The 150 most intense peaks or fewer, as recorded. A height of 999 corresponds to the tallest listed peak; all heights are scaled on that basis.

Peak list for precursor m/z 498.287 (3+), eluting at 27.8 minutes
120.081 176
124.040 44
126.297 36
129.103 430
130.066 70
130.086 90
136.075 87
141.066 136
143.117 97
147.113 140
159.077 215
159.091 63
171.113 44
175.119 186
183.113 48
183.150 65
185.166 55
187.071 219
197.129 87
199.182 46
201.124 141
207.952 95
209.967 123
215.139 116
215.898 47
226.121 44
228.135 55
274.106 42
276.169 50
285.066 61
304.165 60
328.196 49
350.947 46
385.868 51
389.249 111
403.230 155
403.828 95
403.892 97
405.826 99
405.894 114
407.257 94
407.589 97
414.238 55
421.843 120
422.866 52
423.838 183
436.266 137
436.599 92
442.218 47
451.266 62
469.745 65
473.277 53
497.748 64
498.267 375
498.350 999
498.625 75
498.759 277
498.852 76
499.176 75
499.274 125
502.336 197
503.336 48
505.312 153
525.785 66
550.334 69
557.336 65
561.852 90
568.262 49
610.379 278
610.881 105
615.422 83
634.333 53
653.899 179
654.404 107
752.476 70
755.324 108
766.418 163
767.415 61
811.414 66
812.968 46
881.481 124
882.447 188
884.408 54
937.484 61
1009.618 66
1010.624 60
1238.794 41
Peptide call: GESPIKEHLLLTR
Probability: 0.99
Modifications: none; Intensity explained: 27%; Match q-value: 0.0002; Measured neutral mass: 1491.839 Da; Residues whose order the peaks leave open: G1-E2, K6-E7
Fragment annotation:
a2 159.077
y1 175.119
b2 187.071
b3 274.106
y2 276.169
y3 389.249
y10^3 407.257
y10^3 iso1 407.589
y11^3 436.266
y11^3 iso1 436.599
y4 502.336
y4 iso1 503.336
y8^2 505.312
y9^2 561.852
y10^2 610.379
y10^2 iso1 610.881
y5 615.422
y11^2 653.899
y11^2 iso1 654.404
y6 752.476
y8 1009.618
y8 iso1 1010.624

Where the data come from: Cleaved with trypsin. Fragmentation by HCD; spectra measured on LTQ Orbitrap Elite.